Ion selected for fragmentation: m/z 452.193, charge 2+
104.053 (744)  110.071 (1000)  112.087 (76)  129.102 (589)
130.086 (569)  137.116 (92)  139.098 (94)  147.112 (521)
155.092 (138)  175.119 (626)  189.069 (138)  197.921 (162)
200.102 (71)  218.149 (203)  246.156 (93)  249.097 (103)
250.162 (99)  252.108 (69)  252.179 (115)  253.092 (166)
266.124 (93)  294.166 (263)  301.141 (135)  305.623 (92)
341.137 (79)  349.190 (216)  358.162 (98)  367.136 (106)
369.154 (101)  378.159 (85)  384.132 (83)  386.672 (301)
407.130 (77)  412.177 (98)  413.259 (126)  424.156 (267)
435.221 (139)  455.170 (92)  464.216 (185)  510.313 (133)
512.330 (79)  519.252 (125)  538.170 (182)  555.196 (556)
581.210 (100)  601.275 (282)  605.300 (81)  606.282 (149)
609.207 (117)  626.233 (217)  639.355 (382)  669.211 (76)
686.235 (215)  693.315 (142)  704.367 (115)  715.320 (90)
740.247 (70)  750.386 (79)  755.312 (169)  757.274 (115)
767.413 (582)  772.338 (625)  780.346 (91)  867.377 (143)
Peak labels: {"M immonium": 104.05, "H immonium": 110.07, "y1-H2O": 129.10, "y1-NH3": 130.09, "y1": 147.11, "b2": 189.07, "y2": 218.15, "int. NH": 252.11, "int. HD": 253.09, "y5^2": 301.14, "y3": 349.19, "y6^2": 358.16, "int. NHD": 367.14, "y7-NH3^2": 378.16, "int. HDM": 384.13, "y7^2": 386.67, "int. GNHD": 424.16, "int. HDMA": 455.17, "y4": 464.22, "b5-NH3": 538.17, "b5": 555.20, "y5": 601.28, "b6-NH3": 669.21, "b6": 686.24, "y6": 715.32, "b7-NH3": 740.25, "y7-NH3": 755.31, "b7": 757.27, "y7": 772.34}
Suggested sequence: MGNHDMAK (confidence 99%)
PTMs: none; Formula: C35H58N12O12S2; Backbone bonds with an ion: 7 of 7; From protein: Integrator complex subunit 7 (INTS7, Q9NVH2); Position in protein: 536-543; Protein's organism: Homo sapiens; Neutral mass: 902.371 Da

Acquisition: The sample was obtained from Homo sapiens. The sample: strain: HEK293; material: cells; extract: total proteome; method: SILAC labelling; fraction: 08. Peptides were produced with trypsin as the protease. Fragmentation type: HCD.